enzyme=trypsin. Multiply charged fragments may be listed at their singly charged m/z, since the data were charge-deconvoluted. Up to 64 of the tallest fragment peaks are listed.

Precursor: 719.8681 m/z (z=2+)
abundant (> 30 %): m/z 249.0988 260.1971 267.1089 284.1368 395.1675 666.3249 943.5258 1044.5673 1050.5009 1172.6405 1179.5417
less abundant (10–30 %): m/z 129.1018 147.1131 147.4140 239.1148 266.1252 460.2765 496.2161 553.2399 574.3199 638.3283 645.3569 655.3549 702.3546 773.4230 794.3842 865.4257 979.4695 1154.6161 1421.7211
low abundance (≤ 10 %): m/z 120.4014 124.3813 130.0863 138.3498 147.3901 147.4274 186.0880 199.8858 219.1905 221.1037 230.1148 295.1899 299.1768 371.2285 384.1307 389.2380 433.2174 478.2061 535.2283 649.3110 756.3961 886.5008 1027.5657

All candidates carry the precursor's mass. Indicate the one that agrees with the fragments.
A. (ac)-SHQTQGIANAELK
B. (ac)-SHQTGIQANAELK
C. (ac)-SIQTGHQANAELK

B = (ac)-SHQTGIQANAELK. Series b and y, matched ions: 19 for A, 23 for B and 15 for C.

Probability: 0.99
Fragment annotation: 129.1018 y1-H2O, 130.0863 y1-NH3, 147.1131 y1, 186.0880 internal-AN, 230.1148 internal-QT, 239.1148 a2, 249.0988 b2-H2O, 260.1971 y2, 266.1252 internal-HQ, 267.1089 b2, 371.2285 y3-H2O, 389.2380 y3, 395.1675 b3, 433.2174 b8^2, 460.2765 y4, 478.2061 b4-H2O, 496.2161 b4, 535.2283 b5-H2O, 553.2399 b5, 574.3199 y5, 638.3283 a6, 645.3569 y6, 655.3549 y12^2, 666.3249 b6, 756.3961 y7-NH3, 773.4230 y7, 794.3842 b7, 865.4257 b8, 886.5008 y8, 943.5258 y9, 979.4695 b9, 1044.5673 y10, 1050.5009 b10, 1154.6161 y11-H2O, 1172.6405 y11, 1179.5417 b11